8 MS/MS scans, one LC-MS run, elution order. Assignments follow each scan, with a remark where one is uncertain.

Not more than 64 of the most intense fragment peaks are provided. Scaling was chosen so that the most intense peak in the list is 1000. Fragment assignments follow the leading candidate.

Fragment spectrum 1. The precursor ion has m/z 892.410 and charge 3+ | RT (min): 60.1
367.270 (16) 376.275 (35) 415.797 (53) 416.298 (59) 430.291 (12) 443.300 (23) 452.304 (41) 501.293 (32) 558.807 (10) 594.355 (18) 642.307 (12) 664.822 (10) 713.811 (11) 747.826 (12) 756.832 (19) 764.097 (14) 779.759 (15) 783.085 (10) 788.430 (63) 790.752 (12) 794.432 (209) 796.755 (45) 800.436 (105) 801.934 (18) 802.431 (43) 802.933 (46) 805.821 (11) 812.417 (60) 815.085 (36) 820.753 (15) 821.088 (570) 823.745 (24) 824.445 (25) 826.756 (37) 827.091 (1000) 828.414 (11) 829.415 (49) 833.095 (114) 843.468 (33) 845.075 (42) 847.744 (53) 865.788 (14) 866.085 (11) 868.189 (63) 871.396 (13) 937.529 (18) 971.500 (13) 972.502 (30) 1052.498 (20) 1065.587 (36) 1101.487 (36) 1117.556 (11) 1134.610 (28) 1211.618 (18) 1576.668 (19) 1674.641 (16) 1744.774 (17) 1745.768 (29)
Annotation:
| m/z | ion |
|---|---|
| 376.28 | y1 +K(+229.16) |
| 367.27 | y2^2+ +K(+229.16) |
| 501.29 | y4^2+ +TS(+79.97) |
| 558.81 | y5^2+ +D |
| 642.31 | y6^2+ +S(+79.97) |
| 805.82 | y8^2+ +S(+79.97)C(+57.02) |
| 594.36 | b3 +(+229.16)-NIH |
| 824.45 | b5 +TE |
| 937.53 | b6 +I |
| 1065.59 | b7 +Q |
| 1674.64 | b11 |
| 452.30 | y4-H3PO4^2+ |
| 713.81 | y7-NH3^2+ |
| 756.83 | y8-H3PO4^2+ |
| 1134.61 | b8-H3PO4 |
| 1576.67 | b11-H3PO4 |
| 1101.49 | b14-H3PO4^2+ |
Peptide: (+229.16)-NIHTEIQS(+79.97)C(+57.02)S(+79.97)DTS(+79.97)K(+229.16)K(+229.16)
Assignment confidence: tentative
Other candidates: (+229.16)-NIHTEIQS(+79.97)C(+57.02)S(+79.97)DT(+79.97)SK(+229.16)K(+229.16) - speculative
Protein match: Uncharacterized protein (PF3D7_0521000, Q8I3Q2); Position in protein: 241-255; Neutral mass: 2674.208 Da

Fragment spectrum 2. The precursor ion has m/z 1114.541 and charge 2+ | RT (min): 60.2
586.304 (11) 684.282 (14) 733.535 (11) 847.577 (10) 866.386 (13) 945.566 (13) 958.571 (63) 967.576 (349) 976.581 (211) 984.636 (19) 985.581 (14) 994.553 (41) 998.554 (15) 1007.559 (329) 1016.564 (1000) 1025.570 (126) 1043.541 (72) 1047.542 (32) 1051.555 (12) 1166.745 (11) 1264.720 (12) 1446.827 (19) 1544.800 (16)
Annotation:
| m/z | ion |
|---|---|
| 733.54 | y2 +K(+229.16)K(+229.16) |
| 847.58 | y3 +N |
| 984.64 | y4 +H |
| 1264.72 | y6 +S(+79.97)I |
| 1544.80 | y8 +LS(+79.97) |
| 684.28 | b4 |
| 1166.75 | y6-H3PO4 |
| 1446.83 | y8-H3PO4 |
| 586.30 | b4-H3PO4 |
| 866.39 | b6-H3PO4 |
Peptide: (+229.16)-ATS(+79.97)DLS(+79.97)S(+79.97)IHNK(+229.16)K(+229.16)
Assignment confidence: tentative
Other candidates: (+229.16)-AT(+79.97)SDLS(+79.97)S(+79.97)IHNK(+229.16)K(+229.16) - speculative
Protein match: J domain-containing protein (PF3D7_1142100, Q8IHU4); Position in protein: 536-547; Neutral mass: 2227.067 Da

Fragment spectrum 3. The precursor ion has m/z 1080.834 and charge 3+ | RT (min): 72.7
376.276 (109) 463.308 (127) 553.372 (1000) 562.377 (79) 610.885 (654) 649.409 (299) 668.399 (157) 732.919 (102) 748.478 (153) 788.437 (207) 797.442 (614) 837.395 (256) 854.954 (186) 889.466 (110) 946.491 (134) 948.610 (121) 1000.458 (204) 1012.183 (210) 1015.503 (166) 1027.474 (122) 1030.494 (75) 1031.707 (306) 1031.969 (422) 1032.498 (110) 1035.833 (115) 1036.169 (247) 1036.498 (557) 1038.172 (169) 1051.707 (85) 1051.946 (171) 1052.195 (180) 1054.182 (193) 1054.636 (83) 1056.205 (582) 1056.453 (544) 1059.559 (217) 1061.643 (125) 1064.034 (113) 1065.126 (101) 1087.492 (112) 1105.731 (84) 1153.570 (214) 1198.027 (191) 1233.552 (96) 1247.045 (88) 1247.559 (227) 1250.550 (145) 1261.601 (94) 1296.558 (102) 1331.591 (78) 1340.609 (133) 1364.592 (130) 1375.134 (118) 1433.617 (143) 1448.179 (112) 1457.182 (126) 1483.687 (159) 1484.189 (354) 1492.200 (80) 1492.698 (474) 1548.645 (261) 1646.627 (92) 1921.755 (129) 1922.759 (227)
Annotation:
| m/z | ion |
|---|---|
| 376.28 | y1 +K(+229.16) |
| 463.31 | y2 +S |
| 562.38 | y3 +V |
| 649.41 | y4 +S |
| 748.48 | y5 +V |
| 1105.73 | y6 +K(+229.16) |
| 553.37 | y6^2+ |
| 610.89 | y7^2+ +D |
| 668.40 | y8^2+ +D |
| 732.92 | y9^2+ +E |
| 797.44 | y10^2+ +E |
| 854.95 | y11^2+ +D |
| 837.40 | b5 |
| 1000.46 | b6 +Y |
| 1087.49 | b7 +S |
| 1250.55 | b8 +Y |
| 1364.59 | b9 +N |
| 1646.63 | b11 +S(+79.97)D |
| 788.44 | y10-H2O^2+ |
| 889.47 | y12-H3PO4^2+ |
| 946.49 | y13-H3PO4^2+ |
| 1433.62 | b10-H3PO4 |
| 1548.65 | b11-H3PO4 |
| 1921.76 | b14-H3PO4 |
| 1922.76 | b14-H3PO4 M+1 |
Peptide: (+229.16)-YNNSEYSYNS(+79.97)DEEDDK(+229.16)VSVSK(+229.16) as its M+1 isotope
Assignment confidence: firm
Protein match: RNA-binding protein 25, putative (PF3D7_0610200, C6KSU9); Position in protein: 686-706; Neutral mass: 3239.480 Da (M+1 peak); Stretches of unproven order: Y1-E5

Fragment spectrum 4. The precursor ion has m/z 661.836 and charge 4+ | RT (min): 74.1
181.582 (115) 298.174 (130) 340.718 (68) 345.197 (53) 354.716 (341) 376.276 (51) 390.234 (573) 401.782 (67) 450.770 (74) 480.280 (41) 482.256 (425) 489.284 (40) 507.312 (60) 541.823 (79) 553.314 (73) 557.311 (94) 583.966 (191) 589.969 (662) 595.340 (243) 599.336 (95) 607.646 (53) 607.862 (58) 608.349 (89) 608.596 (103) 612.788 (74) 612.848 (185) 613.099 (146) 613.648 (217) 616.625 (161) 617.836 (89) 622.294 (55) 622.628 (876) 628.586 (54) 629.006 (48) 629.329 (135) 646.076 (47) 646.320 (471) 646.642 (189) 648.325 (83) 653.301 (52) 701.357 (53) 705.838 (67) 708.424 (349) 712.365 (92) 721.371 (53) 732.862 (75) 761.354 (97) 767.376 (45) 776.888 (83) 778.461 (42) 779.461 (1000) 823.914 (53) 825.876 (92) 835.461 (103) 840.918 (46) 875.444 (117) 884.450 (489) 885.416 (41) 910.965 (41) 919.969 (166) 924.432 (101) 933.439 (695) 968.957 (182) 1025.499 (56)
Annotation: none made
Peptide: none found
Neutral mass: 2643.315 Da

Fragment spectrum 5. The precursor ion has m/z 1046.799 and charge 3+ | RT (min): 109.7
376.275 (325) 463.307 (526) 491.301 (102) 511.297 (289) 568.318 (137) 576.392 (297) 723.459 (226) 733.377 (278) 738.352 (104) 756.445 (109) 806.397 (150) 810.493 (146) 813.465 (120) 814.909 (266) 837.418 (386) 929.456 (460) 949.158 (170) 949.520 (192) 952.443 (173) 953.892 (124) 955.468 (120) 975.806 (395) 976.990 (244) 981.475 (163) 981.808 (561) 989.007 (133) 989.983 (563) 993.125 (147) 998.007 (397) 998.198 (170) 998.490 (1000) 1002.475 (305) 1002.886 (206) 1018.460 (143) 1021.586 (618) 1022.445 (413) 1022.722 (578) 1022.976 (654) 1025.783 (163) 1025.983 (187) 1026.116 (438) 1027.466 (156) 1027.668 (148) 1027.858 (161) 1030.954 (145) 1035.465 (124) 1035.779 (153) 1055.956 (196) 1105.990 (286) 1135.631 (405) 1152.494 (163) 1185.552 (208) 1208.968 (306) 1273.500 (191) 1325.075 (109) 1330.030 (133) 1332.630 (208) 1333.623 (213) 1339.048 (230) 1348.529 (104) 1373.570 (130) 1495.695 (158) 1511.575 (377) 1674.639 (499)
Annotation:
| m/z | ion |
|---|---|
| 376.28 | y1 +K(+229.16) |
| 491.30 | y2 +D |
| 929.46 | y6 |
| 1185.55 | b9 |
| 1332.63 | b10 +F |
| 1495.70 | b11 +Y |
| 1325.08 | y21-NH3^2+ |
| 1333.62 | b10 M+1 |
Peptide: (+229.16)-ENDEGPSNIFYEENNEVGTS(+79.97)LDK(+229.16)
Assignment confidence: tentative
Other candidates: (+229.16)-ENDEGPSNIFYEENNEVGT(+79.97)SLDK(+229.16) - speculative
Neutral mass: 3137.375 Da

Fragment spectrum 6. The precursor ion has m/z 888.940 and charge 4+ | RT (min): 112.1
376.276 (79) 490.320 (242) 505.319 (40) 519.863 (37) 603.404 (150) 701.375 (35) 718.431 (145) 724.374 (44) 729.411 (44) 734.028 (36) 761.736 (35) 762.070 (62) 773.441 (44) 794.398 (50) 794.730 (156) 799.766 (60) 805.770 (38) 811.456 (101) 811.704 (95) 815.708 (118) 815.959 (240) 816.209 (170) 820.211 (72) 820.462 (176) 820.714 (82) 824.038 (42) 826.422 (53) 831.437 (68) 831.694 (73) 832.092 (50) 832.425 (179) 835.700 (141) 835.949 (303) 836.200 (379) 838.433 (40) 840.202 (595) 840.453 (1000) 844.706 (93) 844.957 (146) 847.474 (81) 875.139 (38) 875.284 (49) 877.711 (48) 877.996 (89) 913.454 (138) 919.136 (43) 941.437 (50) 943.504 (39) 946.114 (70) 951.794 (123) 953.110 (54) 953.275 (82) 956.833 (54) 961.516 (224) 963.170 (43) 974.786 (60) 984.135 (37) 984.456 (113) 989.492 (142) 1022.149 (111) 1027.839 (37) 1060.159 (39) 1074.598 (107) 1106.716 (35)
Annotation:
| m/z | ion |
|---|---|
| 376.28 | y1 +K(+229.16) |
| 490.32 | y2 +N |
| 603.40 | y3 +I |
| 718.43 | y4 +D |
| 847.47 | y5 +E |
| 961.52 | y6 +N |
| 1074.60 | y7 +I |
| 943.50 | y6-H2O |
| 519.86 | b5-H3PO4^2+ |
Peptide: (+229.16)-RILK(+229.16)S(+79.97)S(+79.97)EEVGEHTNS(+79.97)IINEDINK(+229.16)
Assignment confidence: tentative
Other candidates: (+229.16)-RILK(+229.16)S(+79.97)S(+79.97)EEVGEHT(+79.97)NSIINEDINK(+229.16) - speculative; (+229.16)-RILK(+229.16)S(+79.97)SEEVGEHT(+79.97)NS(+79.97)IINEDINK(+229.16) - speculative
Protein match: RNA-binding protein, putative (PF3D7_1004400, Q8IJZ3); Position in protein: 645-667; Neutral mass: 3551.731 Da

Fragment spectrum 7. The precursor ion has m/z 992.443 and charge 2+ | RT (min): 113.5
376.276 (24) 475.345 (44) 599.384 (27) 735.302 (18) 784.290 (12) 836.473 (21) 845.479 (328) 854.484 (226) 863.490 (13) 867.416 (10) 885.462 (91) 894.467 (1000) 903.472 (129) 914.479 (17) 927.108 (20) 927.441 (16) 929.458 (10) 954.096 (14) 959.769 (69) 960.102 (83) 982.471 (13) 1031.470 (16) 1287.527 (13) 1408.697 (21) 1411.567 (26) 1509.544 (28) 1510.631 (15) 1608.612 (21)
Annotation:
| m/z | ion |
|---|---|
| 376.28 | y1 +K(+229.16) |
| 475.35 | y2 +V |
| 599.38 | b3 +(+229.16)-NVR |
| 1509.54 | b9 |
| 1608.61 | b10 +V |
| 1287.53 | y8-H3PO4 |
| 982.47 | b6-H3PO4 |
| 1411.57 | b9-H3PO4 |
| 1510.63 | b10-H3PO4 |
Peptide: (+229.16)-NVRS(+79.97)FS(+79.97)S(+79.97)FDVK(+229.16)
Assignment confidence: good
Protein match: Metacaspase-2 (MCA2, Q8IL84); Position in protein: 554-564; Neutral mass: 1982.871 Da; Stretches of unproven order: N1-R3, S4-D9

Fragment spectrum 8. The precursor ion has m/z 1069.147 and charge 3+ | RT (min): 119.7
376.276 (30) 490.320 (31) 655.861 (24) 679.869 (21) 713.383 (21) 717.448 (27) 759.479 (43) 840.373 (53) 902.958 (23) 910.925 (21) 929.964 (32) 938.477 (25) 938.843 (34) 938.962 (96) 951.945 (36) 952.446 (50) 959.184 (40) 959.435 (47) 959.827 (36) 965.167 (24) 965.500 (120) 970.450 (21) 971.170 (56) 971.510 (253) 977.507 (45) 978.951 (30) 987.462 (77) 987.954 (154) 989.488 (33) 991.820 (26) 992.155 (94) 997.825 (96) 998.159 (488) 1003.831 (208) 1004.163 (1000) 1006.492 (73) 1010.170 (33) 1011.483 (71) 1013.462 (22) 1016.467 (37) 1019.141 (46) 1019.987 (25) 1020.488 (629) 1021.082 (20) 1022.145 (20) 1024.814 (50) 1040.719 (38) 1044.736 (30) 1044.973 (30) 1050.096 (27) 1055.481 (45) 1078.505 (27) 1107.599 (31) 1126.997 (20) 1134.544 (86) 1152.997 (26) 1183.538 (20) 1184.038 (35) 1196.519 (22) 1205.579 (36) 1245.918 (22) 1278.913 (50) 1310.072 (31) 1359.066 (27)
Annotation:
| m/z | ion |
|---|---|
| 376.28 | y1 +K(+229.16) |
| 490.32 | y2 +N |
| 717.45 | y4 +NI |
| 1134.54 | y7 +SYS(+79.97) |
| 1205.58 | y8 +A |
| 1127.00 | y14^2+ |
| 1183.54 | y15^2+ +I |
| 840.37 | b5 |
| 655.86 | b7^2+ +IK(+229.16) |
| 1107.60 | y8-H3PO4 |
| 951.95 | b12-H3PO4^2+ |
| 987.46 | b13-H3PO4^2+ |
| 1153.00 | b15-NH3^2+ |
| 952.45 | b12-H3PO4^2+ M+1 |
| 1184.04 | y15^2+ M+1 |
Peptide: (+229.16)-TS(+79.97)NLDIK(+229.16)NS(+79.97)NNT(+79.97)ASYS(+79.97)NINK(+229.16)
Assignment confidence: tentative
Other candidates: (+229.16)-T(+79.97)SNLDIK(+229.16)NS(+79.97)NNT(+79.97)ASYS(+79.97)NINK(+229.16) - speculative; (+229.16)-TS(+79.97)NLDIK(+229.16)NS(+79.97)NNT(+79.97)AS(+79.97)YSNINK(+229.16) - speculative
Neutral mass: 3204.419 Da

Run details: The sample material stems from Plasmodium falciparum 3D7. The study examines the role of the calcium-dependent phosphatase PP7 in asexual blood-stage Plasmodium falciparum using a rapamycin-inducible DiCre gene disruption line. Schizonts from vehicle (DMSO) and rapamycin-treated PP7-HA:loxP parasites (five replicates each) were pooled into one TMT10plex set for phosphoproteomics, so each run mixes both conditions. Digested with trypsin. The fragmentation method was CID, and the measurements were made on Orbitrap Eclipse.